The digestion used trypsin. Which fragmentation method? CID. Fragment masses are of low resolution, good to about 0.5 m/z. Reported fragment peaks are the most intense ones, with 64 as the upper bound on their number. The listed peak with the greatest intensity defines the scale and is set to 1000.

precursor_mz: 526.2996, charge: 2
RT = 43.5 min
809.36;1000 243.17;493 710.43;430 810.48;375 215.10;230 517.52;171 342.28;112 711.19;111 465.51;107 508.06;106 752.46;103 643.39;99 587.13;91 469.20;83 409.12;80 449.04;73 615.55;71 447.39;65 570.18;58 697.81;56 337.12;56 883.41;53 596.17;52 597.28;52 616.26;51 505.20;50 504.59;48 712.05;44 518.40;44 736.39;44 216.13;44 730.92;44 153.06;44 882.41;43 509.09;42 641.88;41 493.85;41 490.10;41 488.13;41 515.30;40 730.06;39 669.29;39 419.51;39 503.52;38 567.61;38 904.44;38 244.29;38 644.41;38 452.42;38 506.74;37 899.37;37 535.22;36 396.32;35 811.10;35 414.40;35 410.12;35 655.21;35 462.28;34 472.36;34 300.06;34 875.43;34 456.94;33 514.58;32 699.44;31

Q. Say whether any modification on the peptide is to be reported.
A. Yes, the following: a heavy SILAC label on K9.

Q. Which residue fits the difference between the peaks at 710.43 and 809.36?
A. Gap: 98.93 | Match: valine (V) | Residue mass: 99.07

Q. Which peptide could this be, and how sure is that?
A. LEVNMQALK[Label:13C(6)]
Probability: 99%

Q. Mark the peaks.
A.
153.06 → y(1)
215.10 → a(2)
243.17 → b(2)
337.12 → y(3)
342.28 → b(3)
465.51 → y(4)
517.52 → p-H2O 2+
570.18 → b(5)-NH3
587.13 → b(5)
710.43 → y(6)
809.36 → y(7)
810.48 → y(7) 13C
882.41 → b(8)-NH3
899.37 → b(8)

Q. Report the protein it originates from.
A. Myosin-11 (Myh11, O08638), residues 1565 to 1573.

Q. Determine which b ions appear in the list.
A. b2, b3, b5 and b8.

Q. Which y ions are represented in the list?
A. y1, y3, y4, y6 and y7.

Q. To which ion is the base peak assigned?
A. The signal at m/z 809.36 corresponds to y(7), namely the last 7 residues (VNMQALK), charge 1+.